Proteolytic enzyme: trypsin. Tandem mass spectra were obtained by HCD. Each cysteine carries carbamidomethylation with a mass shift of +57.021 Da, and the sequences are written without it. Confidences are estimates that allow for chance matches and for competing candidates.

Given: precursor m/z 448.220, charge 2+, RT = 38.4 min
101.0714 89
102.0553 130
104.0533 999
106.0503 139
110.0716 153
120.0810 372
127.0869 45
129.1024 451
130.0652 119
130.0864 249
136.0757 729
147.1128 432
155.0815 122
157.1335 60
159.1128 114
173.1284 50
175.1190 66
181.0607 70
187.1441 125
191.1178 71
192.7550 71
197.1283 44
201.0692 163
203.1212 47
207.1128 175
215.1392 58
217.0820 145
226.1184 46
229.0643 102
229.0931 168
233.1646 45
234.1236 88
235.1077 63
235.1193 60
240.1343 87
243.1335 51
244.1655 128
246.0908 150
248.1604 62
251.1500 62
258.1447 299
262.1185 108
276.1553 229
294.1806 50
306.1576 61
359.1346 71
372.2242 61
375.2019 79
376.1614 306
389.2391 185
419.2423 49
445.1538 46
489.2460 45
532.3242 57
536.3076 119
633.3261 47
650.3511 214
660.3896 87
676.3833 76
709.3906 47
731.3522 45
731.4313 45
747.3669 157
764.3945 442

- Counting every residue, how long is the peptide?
  It contains 7 residues.

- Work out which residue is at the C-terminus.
  Lysine (K).

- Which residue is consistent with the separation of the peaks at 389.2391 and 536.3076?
  The step is 147.0685; phenylalanine (F) has residue mass 147.0684 and matches it.

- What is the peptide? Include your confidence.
  MNNFIEK - 99%

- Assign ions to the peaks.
  * 147.1128 = y1+ +K
* 276.1553 = y2+ +E
* 389.2391 = y3+ +I
* 536.3076 = y4+ +F
* 650.3511 = y5+ +N
* 764.3945 = y6+ +N
* 246.0908 = b2+ +MN
* 129.1024 = y1-H2O+
* 130.0864 = y1-NH3+
* 258.1447 = y2-H2O+
* 633.3261 = y5-NH3+
* 747.3669 = y6-NH3+
* 229.0643 = b2-NH3+
* 215.1392 = int. IE-CO
* 229.0931 = int. NN
* 234.1236 = int. NF-CO
* 243.1335 = int. IE
* 262.1185 = int. NF
* 375.2019 = int. NFI
* 376.1614 = int. NNF
* 489.2460 = int. NNFI
* 102.0553 = immonium E
* 104.0533 = immonium M
* 120.0810 = immonium F

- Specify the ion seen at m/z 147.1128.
  That peak, m/z 147.1128, is y1+: the last residue (K), charge 1+.

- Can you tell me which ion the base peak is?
  Ion: immonium M. m/z: 104.0533. Corresponds to the immonium ion of methionine.